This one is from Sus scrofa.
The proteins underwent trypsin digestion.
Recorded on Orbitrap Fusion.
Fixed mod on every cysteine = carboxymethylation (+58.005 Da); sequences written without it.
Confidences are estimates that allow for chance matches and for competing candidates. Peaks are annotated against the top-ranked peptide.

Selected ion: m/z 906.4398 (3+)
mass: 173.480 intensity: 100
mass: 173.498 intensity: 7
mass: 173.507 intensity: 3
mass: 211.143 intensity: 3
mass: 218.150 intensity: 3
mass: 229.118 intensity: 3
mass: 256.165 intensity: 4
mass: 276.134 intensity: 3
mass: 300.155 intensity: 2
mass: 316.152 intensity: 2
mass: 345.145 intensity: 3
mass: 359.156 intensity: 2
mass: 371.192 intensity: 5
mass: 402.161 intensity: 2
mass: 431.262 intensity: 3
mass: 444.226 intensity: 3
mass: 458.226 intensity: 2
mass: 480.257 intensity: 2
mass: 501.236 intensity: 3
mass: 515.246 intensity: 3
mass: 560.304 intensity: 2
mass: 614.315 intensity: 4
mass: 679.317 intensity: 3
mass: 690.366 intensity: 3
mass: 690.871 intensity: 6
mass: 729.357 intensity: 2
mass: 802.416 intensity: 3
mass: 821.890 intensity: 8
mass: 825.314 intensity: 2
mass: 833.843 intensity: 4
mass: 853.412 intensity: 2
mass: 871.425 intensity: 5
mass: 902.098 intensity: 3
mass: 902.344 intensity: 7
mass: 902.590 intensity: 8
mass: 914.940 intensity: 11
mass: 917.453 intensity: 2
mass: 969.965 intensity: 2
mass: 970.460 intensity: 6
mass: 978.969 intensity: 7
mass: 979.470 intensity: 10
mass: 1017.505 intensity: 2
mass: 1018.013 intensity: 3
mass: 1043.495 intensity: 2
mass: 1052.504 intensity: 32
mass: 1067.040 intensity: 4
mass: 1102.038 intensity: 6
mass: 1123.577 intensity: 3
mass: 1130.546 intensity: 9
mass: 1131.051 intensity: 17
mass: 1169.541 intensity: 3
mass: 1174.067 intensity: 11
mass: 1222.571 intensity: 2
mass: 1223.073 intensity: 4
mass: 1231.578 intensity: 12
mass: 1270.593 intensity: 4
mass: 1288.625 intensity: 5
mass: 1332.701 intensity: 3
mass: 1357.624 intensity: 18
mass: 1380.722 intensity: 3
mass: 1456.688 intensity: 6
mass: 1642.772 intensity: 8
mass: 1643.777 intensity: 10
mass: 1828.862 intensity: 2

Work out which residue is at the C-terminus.
K, that is, lysine.

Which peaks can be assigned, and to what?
{"y2 +AK": 218.150, "y4 +NV": 431.262, "y5 +E": 560.304, "y8 +DEI": 917.453, "y10 +DH": 1169.541, "y11 +T": 1270.593, "y12 +S": 1357.624, "y12++": 679.317, "y13 +V": 1456.688, "y14 +W": 1642.772, "y14++": 821.890, "y15++ +V": 871.425, "y16 +S": 1828.862, "y16++": 914.940, "y17++ +Q": 978.969, "y18++ +F": 1052.504, "y19++ +V": 1102.038, "y20++ +G": 1130.546, "y21++ +S": 1174.067, "y22++ +D": 1231.578, "b3 +AAL": 256.165, "b4 +D": 371.192, "b5 +S": 458.226, "b6 +G": 515.246, "b7 +V": 614.315, "y17-H2O++": 969.965, "y17-NH3++": 970.460, "y18-H2O++": 1043.495, "y22-H2O++": 1222.571, "y22-NH3++": 1223.073, "int. LD": 229.118, "int. FQ": 276.134, "int. ALD": 300.155, "int. LDS": 316.152, "int. DSGV": 359.156, "y17++ isotope": 979.470, "y20++ isotope": 1131.051, "y14 isotope": 1643.777}

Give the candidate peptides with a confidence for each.
AALDSGVFQSVWVSTDHDEIENVAK
ID confidence: 99%
Alternative assignments: none in contention

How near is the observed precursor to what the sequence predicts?
The m/z calculates to 906.4400, so the error is -0.2 ppm.

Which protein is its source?
N-acylneuraminate cytidylyltransferase (CMAS, A0A4X1VF31), residues 134 to 158.